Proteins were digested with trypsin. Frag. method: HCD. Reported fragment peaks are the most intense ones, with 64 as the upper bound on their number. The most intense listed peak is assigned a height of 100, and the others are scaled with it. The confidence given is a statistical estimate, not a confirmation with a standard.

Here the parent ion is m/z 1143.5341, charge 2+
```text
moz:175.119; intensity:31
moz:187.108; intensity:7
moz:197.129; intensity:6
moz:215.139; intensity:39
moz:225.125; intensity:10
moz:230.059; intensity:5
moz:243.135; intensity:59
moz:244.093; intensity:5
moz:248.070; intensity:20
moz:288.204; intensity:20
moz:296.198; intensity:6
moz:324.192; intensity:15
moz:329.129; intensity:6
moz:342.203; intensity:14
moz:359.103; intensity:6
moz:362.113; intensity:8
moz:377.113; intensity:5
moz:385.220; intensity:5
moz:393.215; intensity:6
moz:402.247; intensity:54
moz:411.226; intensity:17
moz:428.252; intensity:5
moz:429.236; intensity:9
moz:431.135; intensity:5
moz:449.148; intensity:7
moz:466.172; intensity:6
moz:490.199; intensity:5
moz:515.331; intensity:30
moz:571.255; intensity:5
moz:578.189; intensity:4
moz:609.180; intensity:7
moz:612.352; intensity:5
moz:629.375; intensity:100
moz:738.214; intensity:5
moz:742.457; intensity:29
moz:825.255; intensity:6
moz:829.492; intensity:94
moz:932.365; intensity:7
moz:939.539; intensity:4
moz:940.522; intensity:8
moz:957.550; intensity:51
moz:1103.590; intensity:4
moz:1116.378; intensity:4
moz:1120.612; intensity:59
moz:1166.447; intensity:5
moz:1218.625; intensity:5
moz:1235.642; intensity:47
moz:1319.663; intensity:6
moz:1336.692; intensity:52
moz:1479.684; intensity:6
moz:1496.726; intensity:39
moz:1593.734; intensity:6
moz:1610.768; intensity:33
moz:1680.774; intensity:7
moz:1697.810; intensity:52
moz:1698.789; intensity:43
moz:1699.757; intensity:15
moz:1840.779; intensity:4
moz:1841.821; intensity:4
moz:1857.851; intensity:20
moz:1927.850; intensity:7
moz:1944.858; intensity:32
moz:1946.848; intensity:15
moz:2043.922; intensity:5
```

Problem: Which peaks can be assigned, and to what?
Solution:
y1 175.119
int. VS 187.108
a2 215.139
b2-H2O 225.125
int. SC[+57.0215]-H2O 230.059
b2 243.135
int. SC[+57.0215] 248.070
y2 288.204
b3-H2O 324.192
b3 342.203
int. C[+57.0215]TD-H2O 359.103
int. C[+57.0215]SN 362.113
int. C[+57.0215]TD 377.113
y3-NH3 385.220
y3 402.247
b4-H2O 411.226
int. SINL 428.252
b4 429.236
int. SC[+57.0215]SN 449.148
y4 515.331
b5-H2O 571.255
y5-NH3 612.352
y5 629.375
y6 742.457
y7 829.492
b8-H2O 932.365
y8-H2O 939.539
y8-NH3 940.522
y8 957.550
y9-NH3 1103.590
y9 1120.612
b10 1166.447
y10-NH3 1218.625
y10 1235.642
y11-NH3 1319.663
y11 1336.692
y12-NH3 1479.684
y12 1496.726
y13-NH3 1593.734
y13 1610.768
y14-NH3 1680.774
y14 1697.810
y16 1944.858
y17 2043.922

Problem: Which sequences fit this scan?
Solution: ELVSC[+57.0215]SNC[+57.0215]TDYQSINLNIR
Est. probability: 0.99
Runners-up: none found

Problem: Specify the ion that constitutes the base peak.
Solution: That's y5 at m/z 629.375, in other words the last 5 residues (NLNIR), charge 1+.

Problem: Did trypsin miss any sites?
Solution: Missed cleavages: none.

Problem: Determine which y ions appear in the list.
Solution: y1, y2, y3, y4, y5, y6, y7, y8, y9, y10, y11, y12, y13, y14, y16 and y17.

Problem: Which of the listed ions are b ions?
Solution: b2, b3, b4 and b10.